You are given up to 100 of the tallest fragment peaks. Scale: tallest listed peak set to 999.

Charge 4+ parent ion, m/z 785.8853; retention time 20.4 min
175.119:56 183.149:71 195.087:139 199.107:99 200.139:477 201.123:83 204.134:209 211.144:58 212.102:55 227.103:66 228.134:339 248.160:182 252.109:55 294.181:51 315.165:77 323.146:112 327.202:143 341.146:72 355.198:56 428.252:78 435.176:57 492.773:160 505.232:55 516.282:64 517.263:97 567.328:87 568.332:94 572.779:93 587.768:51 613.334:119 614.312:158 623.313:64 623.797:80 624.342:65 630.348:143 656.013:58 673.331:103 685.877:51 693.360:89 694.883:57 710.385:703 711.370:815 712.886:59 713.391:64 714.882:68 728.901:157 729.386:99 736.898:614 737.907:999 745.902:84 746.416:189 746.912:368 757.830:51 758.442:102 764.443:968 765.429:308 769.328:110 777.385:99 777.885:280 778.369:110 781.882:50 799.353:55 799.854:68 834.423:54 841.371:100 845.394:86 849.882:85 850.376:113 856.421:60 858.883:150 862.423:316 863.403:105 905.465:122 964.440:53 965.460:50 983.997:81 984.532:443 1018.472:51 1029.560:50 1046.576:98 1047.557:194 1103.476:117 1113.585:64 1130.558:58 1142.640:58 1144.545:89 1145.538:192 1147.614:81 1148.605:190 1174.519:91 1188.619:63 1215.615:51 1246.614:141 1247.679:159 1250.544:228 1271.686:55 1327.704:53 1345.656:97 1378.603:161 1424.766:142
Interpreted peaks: 248.160 y2 +TK, 630.348 y6, 758.442 y7 +K, 984.532 y9 +PE, 492.773 y9^2, 1113.585 y10 +E, 1327.704 y12 +LT, 1424.766 y13 +P, 712.886 y13^2, 983.997 y18^2, 199.107 b2 +TP, 1174.519 b11, 587.768 b11^2, 757.830 b14^2 +PNE, 858.883 b16^2 +TT, 799.353 b15-H2O^2, 799.854 b15-NH3^2, 849.882 b16-H2O^2, 850.376 b16-NH3^2, 713.391 y13^2 M+1
Peptide matches:
1. TPNHDGGKHTEPNETTPLTEPEKGPVETK 90%
Modifications: none
Theoretical neutral mass: 3139.5058 Da
Precursor error: +2.0 ppm
Protein's organism: Mus musculus
Measured neutral mass: 3139.512 Da
Order not fixed by the main ion series: T1-P2, N3-E11, P12-E14, L18-T19, P21-E22, G24-E27, T28-K29
Further peaks fit a co-eluting peptide: GHQFSC(cam)VC(cam)LHGDR, 2+, precursor 786.84. Ions: 175.119 y1, 195.087 b2, 323.146 b3, 1103.476 y9, 1250.544 y10, 1378.603 y11

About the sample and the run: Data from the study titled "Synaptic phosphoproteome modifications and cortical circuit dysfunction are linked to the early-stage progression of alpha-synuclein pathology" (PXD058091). organism=Mus musculus. The proteins had been digested by trypsin. Spectra from Orbitrap Fusion Lumos, fragmentation method HCD.